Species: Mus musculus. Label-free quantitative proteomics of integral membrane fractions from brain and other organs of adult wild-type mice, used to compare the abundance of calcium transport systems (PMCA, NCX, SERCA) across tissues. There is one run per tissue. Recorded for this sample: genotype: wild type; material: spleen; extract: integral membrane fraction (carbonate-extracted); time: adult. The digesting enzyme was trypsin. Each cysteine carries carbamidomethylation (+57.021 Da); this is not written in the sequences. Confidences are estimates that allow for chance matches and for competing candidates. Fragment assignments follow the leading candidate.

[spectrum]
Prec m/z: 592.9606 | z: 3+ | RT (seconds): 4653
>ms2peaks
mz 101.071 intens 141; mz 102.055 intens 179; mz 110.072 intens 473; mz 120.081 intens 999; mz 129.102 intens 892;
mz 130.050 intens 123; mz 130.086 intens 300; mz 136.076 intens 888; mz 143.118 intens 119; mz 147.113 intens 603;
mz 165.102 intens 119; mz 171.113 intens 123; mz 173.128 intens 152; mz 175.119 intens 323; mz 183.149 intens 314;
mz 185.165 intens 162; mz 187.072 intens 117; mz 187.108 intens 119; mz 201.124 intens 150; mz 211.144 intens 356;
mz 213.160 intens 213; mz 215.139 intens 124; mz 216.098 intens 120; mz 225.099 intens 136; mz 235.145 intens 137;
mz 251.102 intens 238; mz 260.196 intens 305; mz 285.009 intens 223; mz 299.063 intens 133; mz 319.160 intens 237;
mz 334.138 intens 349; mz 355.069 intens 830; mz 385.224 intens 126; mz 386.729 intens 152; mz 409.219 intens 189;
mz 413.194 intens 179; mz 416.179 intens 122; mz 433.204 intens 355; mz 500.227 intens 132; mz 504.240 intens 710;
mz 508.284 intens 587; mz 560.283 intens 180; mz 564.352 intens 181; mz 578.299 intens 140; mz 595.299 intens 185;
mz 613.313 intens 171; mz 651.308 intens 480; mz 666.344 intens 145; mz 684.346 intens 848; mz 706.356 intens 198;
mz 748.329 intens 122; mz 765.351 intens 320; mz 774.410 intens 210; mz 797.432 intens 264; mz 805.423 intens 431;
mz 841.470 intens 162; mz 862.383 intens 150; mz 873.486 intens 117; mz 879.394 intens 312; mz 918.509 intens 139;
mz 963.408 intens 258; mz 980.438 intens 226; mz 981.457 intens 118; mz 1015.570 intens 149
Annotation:
147.113: y1+
319.160: y3+
433.204: y4+
504.240: y5+
651.308: y6+
765.351: y7+
879.394: y8+
980.438: y9+
413.194: b3+
500.227: b4+
613.313: b5+
684.346: b6+
797.432: b7+
129.102: y1-H2O+
130.086: y1-NH3+
416.179: y4-NH3+
748.329: y7-NH3+
963.408: y9-NH3+
595.299: b5-H2O+
173.128: internal-SL-CO
201.124: internal-SL
215.139: internal-IT
216.098: internal-TN
225.099: internal-HS
409.219: internal-HSLA
101.071: immonium Q
110.072: immonium H
120.081: immonium F
Putative IDs: {"FQHSLAITNNFANGDK": "99%"}
Monoisotopic mass: 1775.8591 Da; Share of listed intensity explained: 52%; Backbone bonds with an ion: 12 of 15; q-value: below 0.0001; Measured neutral mass: 1775.860 Da; Order not fixed by the main ion series: F1-H3, G14-D15